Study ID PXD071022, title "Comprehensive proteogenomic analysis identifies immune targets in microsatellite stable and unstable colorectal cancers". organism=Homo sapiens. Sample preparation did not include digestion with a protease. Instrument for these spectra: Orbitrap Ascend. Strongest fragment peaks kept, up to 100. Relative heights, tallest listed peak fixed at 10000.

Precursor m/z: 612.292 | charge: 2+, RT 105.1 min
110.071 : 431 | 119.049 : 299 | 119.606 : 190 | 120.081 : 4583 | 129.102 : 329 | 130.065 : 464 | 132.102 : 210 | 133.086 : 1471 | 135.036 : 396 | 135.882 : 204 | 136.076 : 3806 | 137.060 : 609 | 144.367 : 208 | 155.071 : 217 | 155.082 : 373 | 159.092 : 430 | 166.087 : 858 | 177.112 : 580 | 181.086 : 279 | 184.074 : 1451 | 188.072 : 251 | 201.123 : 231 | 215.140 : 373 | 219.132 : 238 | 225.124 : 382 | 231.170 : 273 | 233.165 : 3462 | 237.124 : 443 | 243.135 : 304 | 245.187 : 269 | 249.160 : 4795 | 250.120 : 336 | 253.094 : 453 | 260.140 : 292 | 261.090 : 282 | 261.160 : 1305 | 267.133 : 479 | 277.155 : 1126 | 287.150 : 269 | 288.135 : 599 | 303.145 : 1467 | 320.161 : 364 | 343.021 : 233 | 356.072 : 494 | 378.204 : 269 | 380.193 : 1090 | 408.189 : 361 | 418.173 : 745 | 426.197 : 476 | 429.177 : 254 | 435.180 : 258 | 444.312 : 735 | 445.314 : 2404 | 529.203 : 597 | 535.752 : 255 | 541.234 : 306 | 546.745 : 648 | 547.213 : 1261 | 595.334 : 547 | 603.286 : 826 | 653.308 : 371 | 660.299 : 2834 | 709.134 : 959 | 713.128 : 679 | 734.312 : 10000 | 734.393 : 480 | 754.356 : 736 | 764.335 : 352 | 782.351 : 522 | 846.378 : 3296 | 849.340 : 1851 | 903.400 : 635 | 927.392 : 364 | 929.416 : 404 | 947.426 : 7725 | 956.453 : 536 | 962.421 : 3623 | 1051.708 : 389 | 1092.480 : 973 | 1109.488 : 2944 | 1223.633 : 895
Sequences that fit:
#1 IYTWIEDHF: 99%
Chemical formula: C60H78N12O16
Calculated monoisotopic mass: 1222.5659 Da
Matched intensity: 45%
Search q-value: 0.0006
Protein match: Forkhead box protein M1 (FOXM1, Q08050)
Location: 262-270
Species: Homo sapiens
Neutral mass: 1222.569 Da
Order not shown by the fragments: I1-Y2
Marked peaks:
H immonium 110.07
F immonium 120.08
Y immonium 136.08
W immonium 159.09
y1 166.09
internal IE-CO 215.14
internal IE-H2O 225.12
internal IE 243.14
a2 249.16
internal DH 253.09
internal TW-CO 260.14
b2 277.16
internal TW 288.14
y2 303.15
b3 378.20
y3 418.17
y4-H2O 529.20
y8-H2O++ 546.75
y4 547.21
parent-H2O++ 603.29
y5 660.30
y6 846.38
y7-H2O 929.42
y7 947.43
y8-H2O 1092.48